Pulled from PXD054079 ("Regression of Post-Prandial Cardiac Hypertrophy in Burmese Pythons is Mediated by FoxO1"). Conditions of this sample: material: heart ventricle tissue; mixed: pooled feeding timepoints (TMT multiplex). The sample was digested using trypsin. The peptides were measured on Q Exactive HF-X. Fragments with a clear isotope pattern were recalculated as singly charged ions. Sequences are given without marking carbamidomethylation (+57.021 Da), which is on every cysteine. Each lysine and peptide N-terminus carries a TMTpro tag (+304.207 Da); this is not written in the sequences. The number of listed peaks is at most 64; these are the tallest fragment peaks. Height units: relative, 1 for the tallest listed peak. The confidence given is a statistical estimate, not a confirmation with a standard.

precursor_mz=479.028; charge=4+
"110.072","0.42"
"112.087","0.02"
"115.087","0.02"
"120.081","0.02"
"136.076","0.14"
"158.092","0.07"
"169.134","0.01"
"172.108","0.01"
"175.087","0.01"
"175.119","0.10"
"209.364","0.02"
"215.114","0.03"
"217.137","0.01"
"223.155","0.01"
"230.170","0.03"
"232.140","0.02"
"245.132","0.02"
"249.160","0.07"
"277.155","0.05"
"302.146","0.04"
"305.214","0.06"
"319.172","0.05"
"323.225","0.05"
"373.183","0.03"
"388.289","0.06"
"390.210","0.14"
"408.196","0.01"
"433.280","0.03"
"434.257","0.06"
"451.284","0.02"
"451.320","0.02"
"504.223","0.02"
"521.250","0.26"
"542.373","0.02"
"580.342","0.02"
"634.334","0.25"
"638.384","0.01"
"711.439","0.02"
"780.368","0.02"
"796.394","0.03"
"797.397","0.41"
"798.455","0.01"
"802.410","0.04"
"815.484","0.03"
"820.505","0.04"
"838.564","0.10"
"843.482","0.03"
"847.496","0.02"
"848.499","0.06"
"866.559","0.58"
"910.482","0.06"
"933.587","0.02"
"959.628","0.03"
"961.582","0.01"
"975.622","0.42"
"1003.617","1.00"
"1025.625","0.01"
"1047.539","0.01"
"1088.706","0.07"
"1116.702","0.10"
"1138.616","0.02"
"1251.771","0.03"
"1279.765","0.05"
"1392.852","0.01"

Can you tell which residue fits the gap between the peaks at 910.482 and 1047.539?
Delta = 137.057; match: histidine (H) (residue mass 137.059).

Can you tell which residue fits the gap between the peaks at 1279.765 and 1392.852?
Subtraction gives 113.087, which matches the residue mass of leucine or isoleucine (L/I) (113.084).

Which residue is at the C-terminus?
That is arginine (R).

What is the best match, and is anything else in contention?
{"EKHIYLMASGR": 0.99}

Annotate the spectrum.
1003.62 is b3, 866.56 is b2, 975.62 is a3, 110.07 is imm(H), 797.40 is y7, 521.25 is y5, 634.33 is y6, 390.21 is y4, 136.08 is imm(Y), 838.56 is a2, 175.12 is y1, 1116.70 is b4, 1088.71 is a4, 249.16 is int IY-CO, 158.09 is y1-NH3, 434.26 is b1, 305.21 is cleaved tag, 910.48 is y8, 277.16 is int IY, 319.17 is y3, 1279.77 is b5, 302.15 is y3-NH3, 373.18 is y4-NH3, 215.11 is y2-NH3, 1251.77 is a5, 504.22 is y5-NH3, 112.09 is imm(R-NH3), 232.14 is y2, 245.13 is int LM, 780.37 is y7-NH3, 1047.54 is y9, 217.14 is int LM-CO, 408.20 is int YLM, 1392.85 is b6

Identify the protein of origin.
Aspartate aminotransferase (GOT1, A0A9F2N4W2), residues 379 to 389.

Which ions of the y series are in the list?
y1, y2, y3, y4, y5, y6, y7, y8 and y9.

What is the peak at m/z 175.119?
The ion observed at m/z 175.119 is y1. It represents the last residue (R), charge 1+.